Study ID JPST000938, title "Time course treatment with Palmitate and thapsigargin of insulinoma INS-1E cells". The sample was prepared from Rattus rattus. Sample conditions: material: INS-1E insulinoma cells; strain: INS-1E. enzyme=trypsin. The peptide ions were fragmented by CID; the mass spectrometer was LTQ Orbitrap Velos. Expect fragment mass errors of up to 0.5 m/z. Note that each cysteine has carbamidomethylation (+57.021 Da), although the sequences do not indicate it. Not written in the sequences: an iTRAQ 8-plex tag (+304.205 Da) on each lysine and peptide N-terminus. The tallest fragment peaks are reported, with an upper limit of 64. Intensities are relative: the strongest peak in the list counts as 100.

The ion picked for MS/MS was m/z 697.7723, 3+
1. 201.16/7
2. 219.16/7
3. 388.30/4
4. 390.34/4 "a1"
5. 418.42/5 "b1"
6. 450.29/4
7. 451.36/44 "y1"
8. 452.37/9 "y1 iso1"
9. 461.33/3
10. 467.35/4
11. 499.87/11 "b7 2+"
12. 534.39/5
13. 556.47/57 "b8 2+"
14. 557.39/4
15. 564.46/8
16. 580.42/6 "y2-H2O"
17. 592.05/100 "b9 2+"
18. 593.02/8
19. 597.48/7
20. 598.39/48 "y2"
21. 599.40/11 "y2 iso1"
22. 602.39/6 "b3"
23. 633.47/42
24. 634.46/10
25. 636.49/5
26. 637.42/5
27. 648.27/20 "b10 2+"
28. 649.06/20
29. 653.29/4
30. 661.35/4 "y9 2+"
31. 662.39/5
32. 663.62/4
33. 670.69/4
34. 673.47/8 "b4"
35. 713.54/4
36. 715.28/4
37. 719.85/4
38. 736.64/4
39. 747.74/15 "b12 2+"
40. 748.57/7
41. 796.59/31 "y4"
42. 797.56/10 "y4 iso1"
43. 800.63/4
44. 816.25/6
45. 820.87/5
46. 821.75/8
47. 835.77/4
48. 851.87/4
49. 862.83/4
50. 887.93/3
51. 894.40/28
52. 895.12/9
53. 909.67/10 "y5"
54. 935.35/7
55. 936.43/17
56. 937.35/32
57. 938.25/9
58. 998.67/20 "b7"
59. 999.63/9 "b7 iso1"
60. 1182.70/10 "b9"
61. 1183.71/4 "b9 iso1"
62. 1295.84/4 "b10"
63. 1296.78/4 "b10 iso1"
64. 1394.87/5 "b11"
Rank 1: ILAAPVELALVVM[+15.9949]K (0.99)
Monoisotopic mass: 2090.2998 Da | Precursor error: -2.3 ppm | Share of listed intensity explained: 58%